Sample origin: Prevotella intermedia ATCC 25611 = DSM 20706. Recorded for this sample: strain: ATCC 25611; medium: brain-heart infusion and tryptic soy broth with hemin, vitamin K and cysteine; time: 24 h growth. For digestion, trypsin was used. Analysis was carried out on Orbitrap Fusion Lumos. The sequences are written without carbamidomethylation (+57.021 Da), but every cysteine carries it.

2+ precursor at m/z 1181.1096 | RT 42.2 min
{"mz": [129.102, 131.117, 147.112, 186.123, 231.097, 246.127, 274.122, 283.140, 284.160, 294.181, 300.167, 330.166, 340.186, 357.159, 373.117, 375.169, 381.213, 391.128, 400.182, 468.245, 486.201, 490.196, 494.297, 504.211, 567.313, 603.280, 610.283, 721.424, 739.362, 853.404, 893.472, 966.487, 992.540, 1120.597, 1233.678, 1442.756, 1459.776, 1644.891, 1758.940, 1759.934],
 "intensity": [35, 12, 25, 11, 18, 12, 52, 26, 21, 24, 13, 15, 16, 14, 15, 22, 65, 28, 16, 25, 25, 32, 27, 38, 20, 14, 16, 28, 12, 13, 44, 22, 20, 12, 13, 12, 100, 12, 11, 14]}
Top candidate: ICTEVNGKPEIQVGDNLISFK - 0.99
Elemental formula: C103H169N27O34S | Precursor error: +0.0 ppm | Bonds covered: 15 of 20 | Source protein: Lysine--tRNA ligase (lysS, A0A2D3L5L2) | Protein positions: 299-319 | Organism: Prevotella intermedia | Neutral mass: 2360.205 Da
Assignments: 1459.776 [y13] | 381.213 [y3] | 274.122 [b2] | 893.472 [y8] | 504.211 [b4] | 129.102 [y1-18] | 490.196 [CTEV internal] | 391.128 [CTE internal] | 721.424 [y6] | 494.297 [y4] | 147.112 [y1] | 486.201 [b4-18] | 468.245 [PEIQ internal] | 294.181 [y2] | 375.169 [b3] | 992.540 [y9] | 567.313 [PEIQV internal] | 231.097 [TE internal] | 340.186 [PEI internal] | 400.182 [EVNG internal] | 373.117 [CTE-18 internal] | 330.166 [TEV internal] | 357.159 [b3-18] | 1759.934 [y16 iso1] | 603.280 [b5] | 1233.678 [y11] | 300.167 [NGK internal] | 1442.756 [y13-17] | 1644.891 [y15] | 246.127 [a2] | 1120.597 [y10] | 186.123 [GK internal] | 1758.940 [y16]